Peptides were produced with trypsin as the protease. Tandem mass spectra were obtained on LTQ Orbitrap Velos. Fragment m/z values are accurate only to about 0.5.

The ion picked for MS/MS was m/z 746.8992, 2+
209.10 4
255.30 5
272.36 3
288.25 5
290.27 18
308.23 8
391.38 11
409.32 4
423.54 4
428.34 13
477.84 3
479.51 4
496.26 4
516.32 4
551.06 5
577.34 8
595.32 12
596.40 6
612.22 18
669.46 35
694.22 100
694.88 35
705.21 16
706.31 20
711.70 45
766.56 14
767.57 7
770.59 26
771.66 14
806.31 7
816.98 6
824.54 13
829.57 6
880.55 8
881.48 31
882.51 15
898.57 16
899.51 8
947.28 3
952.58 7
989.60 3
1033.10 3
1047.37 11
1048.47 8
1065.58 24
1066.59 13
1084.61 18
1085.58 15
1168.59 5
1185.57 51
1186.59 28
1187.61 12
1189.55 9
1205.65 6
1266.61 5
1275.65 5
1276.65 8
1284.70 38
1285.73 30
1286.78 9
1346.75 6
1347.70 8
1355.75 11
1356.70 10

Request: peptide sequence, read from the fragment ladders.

With m/z 746.8992 and charge 2+, the precursor has a neutral mass of 1491.784 Da.

y ladder (C-terminus first), start = water + proton (19.018):
y? 428.34: +409.32 = an unassigned stretch
y? 669.46: +241.12 = a gap that fits K/Q + L/I (order open)
y? 770.59: +101.13 = T
y? 898.57: +127.98 = K/Q
y? 1084.61: +186.04 = W
y? 1185.57: +100.96 = T
y? 1284.70: +99.13 = V
y? 1355.75: +71.05 = A
MH+ - last y ion: 137.04 = H

b ions: N-terminus first, starting mass one proton (1.007):
b2 209.10: +208.09 = a gap that fits A + H (order open)
b3 308.23: +99.13 = V
b4 409.32: +101.09 = T
b5 595.32: +186.00 = W
b7 824.54: +229.22 = a gap that fits D + N, or K/Q + T (order open)
b8 881.48: +56.94 = G
b10 1065.58: +184.10 = a gap that fits A + L/I, or P + S (order open)
b12 1275.65: +210.07 = a gap that fits L/I + P (order open)
b13 1346.75: +71.10 = A
Spacing between the final b ion and MH+ minus water: 128.03 = K/Q

Combined: HAVTW(K/Q)TG(184.10 Da)(210.07 Da)A(K/Q). These steps give only the mass of each gap.

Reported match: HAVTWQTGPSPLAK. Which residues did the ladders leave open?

184.10: PS, 184.085 by calculation
210.07: PL, 210.137 by calculation
Calculated mass 1491.783 Da; observed 1491.784 Da.

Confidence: confident
What each peak is: 209.10 is b2, 290.27 is b3-H2O, 308.23 is b3, 391.38 is b4-H2O, 409.32 is b4, 428.34 is y4, 577.34 is b5-H2O, 595.32 is b5, 596.40 is b5 M+1, 669.46 is y7, 706.31 is b6-NH3, 770.59 is y8, 771.66 is y8 M+1, 806.31 is b7-H2O, 824.54 is b7, 880.55 is y9-H2O, 881.48 is b8, 882.51 is b8 M+1, 898.57 is y9, 899.51 is y9 M+1, 1065.58 is b10, 1084.61 is y10, 1085.58 is y10 M+1, 1168.59 is y11-NH3, 1185.57 is y11, 1186.59 is y11 M+1, 1275.65 is b12, 1284.70 is y12, 1285.73 is y12 M+1, 1346.75 is b13, 1355.75 is y13, 1356.70 is y13 M+1